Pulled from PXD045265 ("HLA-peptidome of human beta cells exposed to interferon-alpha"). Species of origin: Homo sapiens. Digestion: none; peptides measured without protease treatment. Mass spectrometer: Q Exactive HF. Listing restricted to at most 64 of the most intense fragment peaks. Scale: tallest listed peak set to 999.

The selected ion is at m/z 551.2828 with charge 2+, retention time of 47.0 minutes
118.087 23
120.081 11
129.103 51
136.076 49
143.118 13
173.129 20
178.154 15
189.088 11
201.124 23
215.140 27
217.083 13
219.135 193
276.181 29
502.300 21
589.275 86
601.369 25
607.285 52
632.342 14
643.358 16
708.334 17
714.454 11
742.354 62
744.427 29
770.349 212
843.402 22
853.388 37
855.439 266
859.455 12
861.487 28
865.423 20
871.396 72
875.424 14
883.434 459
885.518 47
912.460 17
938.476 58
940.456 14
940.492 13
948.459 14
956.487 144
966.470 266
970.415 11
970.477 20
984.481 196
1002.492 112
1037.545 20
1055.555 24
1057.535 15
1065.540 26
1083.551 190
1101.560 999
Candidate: (pyro)-QETKHYLTV
Est. probability: 0.99
Modified residues: cyclisation to pyroglutamate on the N-terminus
Formula: C50H76N12O16
Calculated mass: 1100.5502 Da
Backbone bonds with an ion: 6 of 8
Order not fixed by the main ion series: Q1-E2, T3-K4
Fragment annotation: 1101.56 (precursor); 883.43 (b(7)); 966.47 (b(8)-18); 855.44 (a(7)); 770.35 (b(6)); 984.48 (b(8)); 219.14 (y(2)); 956.49 (a(8)); 589.28 (b(5)-18); 742.35 (a(6)); 607.29 (b(5)); 136.08 (imm. Y); 861.49 (y(7)); 201.12 (y(2)-18); 118.09 (y(1)); 865.42 (b(7)-18); 632.34 (y(5))
Likely also present: SEGNLVVREV (2+, m/z 551.30): 217.08 (b(2)); 502.30 (y(4)); 601.37 (y(5)); 714.45 (y(6)); 885.52 (y(8))